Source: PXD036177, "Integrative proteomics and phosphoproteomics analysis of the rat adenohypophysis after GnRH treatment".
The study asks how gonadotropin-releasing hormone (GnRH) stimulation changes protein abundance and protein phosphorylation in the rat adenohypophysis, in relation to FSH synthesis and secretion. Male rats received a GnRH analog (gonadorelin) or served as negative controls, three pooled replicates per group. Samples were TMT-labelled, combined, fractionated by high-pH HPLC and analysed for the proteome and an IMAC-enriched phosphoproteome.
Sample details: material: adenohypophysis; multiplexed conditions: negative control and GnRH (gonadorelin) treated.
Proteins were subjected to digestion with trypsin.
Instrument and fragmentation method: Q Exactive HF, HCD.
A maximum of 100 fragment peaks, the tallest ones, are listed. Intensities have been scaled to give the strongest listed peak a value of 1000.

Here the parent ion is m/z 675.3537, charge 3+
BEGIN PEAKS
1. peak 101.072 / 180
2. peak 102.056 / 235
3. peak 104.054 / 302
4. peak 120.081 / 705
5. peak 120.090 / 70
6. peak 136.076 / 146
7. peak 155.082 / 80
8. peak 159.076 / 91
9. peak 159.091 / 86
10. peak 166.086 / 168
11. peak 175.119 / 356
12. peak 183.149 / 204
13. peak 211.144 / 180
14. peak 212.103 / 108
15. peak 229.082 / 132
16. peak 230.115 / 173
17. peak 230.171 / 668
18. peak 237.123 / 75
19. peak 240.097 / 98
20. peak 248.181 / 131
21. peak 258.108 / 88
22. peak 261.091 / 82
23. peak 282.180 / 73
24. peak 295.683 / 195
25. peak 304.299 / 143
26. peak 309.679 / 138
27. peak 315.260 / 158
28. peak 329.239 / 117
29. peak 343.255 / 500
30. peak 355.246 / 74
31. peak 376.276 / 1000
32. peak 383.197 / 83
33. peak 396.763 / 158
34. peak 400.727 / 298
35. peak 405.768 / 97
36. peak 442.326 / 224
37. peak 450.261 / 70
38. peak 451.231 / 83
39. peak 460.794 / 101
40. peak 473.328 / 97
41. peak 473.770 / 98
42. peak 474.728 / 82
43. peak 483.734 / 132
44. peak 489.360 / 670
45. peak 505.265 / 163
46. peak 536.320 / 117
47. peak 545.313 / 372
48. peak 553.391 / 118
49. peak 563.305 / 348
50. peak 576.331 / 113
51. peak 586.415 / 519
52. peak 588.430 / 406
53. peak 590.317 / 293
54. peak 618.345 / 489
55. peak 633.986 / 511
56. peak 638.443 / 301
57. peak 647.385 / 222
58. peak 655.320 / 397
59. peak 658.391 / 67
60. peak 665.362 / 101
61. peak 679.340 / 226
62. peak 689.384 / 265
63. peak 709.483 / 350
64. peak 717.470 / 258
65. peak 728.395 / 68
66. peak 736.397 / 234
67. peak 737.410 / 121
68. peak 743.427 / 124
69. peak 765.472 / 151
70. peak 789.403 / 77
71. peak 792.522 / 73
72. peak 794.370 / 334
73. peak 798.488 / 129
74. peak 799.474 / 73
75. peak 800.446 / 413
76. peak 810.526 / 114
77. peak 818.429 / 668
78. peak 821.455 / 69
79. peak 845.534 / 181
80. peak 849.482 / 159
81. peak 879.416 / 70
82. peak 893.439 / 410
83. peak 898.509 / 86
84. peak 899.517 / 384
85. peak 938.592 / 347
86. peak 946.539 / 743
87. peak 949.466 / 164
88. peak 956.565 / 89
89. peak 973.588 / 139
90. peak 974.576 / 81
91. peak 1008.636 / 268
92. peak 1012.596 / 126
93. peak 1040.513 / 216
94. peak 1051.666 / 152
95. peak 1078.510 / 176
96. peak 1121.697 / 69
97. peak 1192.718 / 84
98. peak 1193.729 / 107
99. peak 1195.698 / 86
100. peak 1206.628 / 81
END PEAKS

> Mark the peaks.
102.056 → E immonium
104.054 → M immonium
136.076 → Y immonium
175.119 → y1
230.171 → cleaved tag
329.239 → b1
355.246 → y3-H2O
473.770 → y8++
536.320 → y4
590.317 → b3
665.362 → y5
689.384 → b4
736.397 → y6
818.429 → b5
849.482 → y7
946.539 → y8
949.466 → b6
1078.510 → b7
1206.628 → y10

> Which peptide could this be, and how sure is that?
(tmt)-VTC(cam)VEMEPLAEYVVR (0.99)

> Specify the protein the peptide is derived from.
protein-tyrosine-phosphatase (Ptprk, A0ABK0LF19), residues 1057 to 1071.

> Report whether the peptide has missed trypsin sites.
The peptide contains none.